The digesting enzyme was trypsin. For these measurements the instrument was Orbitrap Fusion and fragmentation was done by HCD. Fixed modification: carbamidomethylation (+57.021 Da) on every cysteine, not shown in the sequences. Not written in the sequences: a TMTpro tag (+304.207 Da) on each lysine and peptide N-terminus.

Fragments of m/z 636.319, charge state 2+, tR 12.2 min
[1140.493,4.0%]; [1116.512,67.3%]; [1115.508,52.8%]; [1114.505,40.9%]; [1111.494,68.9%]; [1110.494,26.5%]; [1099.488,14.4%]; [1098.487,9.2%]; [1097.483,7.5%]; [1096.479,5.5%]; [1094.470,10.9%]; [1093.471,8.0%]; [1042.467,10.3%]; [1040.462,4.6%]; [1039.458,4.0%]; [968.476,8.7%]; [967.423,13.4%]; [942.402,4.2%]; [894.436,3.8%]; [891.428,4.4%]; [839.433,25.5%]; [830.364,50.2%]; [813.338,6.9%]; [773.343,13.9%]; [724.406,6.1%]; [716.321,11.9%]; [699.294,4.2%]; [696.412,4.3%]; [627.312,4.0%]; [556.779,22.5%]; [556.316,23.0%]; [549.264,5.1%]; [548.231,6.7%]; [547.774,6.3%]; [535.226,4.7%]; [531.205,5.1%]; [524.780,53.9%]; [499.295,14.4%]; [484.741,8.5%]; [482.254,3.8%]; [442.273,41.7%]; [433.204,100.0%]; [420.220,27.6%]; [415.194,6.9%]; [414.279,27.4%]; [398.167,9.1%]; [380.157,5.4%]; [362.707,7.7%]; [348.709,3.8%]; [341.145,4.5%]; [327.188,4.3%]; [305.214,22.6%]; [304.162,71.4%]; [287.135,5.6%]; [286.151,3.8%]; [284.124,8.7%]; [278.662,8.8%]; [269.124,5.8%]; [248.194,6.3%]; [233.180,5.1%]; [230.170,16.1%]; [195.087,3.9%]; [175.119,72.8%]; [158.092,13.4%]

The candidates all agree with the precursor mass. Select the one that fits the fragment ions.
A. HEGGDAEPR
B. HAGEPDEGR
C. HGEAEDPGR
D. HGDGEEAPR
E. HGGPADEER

Candidate E, HGGPADEER. Compare the matched b and y ions: 4 for A, 5 for B, 7 for C, 6 for D and 18 for E.

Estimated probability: 0.99
Marked peaks: y3 = 433.204, y1 = 175.119, y2 = 304.162, y8 = 830.364, b1 = 442.273, b6^2 = 420.220, a1 = 414.279, b6 = 839.433, b3 = 556.316, whole tag = 305.214, b2 = 499.295, y7 = 773.343, y1-NH3 = 158.092, y6 = 716.321, internal-PAD = 284.124, b7 = 968.476, b7^2 = 484.741, b5^2 = 362.707, y3-H2O = 415.194, y8-NH3 = 813.338, y4 = 548.231, b5 = 724.406, y2-NH3 = 287.135, y4-NH3 = 531.205, b8^2 = 549.264, internal-GPAD = 341.145, b4^2 = 327.188, a5 = 696.412, y6-NH3 = 699.294, precursor-H2O^2 = 627.312, y2-H2O = 286.151